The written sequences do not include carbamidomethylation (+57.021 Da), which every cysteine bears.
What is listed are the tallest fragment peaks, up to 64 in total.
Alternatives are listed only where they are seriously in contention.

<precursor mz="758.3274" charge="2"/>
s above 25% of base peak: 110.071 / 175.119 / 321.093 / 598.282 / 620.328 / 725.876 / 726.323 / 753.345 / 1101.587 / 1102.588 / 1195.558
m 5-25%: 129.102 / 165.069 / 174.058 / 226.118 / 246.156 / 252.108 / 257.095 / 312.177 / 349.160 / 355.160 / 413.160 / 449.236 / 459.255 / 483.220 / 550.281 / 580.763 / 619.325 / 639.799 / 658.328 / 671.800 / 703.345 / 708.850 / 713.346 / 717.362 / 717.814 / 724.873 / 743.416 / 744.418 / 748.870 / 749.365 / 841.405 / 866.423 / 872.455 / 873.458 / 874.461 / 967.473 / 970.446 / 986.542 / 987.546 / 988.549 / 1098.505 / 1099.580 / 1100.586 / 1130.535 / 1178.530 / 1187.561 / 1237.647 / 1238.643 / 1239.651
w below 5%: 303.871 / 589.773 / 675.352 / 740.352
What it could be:
* (+42.01)-MM(+15.99)PQEQYTHHR (0.99)
Calculated mass: 1514.6395 Da | Intensity explained: 47% | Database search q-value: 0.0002 | Measured neutral mass: 1514.640 Da
Fragment annotation: 110.071 (imm. H); 174.058 (b1); 175.119 (y1); 257.095 (b2-CH4SO); 312.177 (y2); 321.093 (b2); 355.160 (internal PQE); 449.236 (y3); 483.220 (internal PQEQ); 550.281 (y4); 589.773 (y9-NH3++); 598.282 (y9++); 639.799 (y10-CH4SO++); 671.800 (y10++); 713.346 (y5); 726.323 (prec-CH4SO++); 841.405 (y6); 970.446 (y7); 1098.505 (y8); 1178.530 (y9-NH3); 1195.558 (y9)
Probable co-eluting peptide: SIKGYTLPPHCSR, 2+, precursor 758.39. Ions: 753.345 (y6); 866.423 (y7); 967.473 (y8); 1130.535 (y9); 1187.561 (y10)

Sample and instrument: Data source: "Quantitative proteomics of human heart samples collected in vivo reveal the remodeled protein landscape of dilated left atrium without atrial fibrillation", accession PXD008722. The sample was obtained from Homo sapiens. Recorded for this sample: material: right atrium biopsy; clinical group: mitral valve regurgitation; fraction: 9. The enzyme used for digestion was trypsin. The peptide ions were fragmented by HCD; the mass spectrometer was Q Exactive.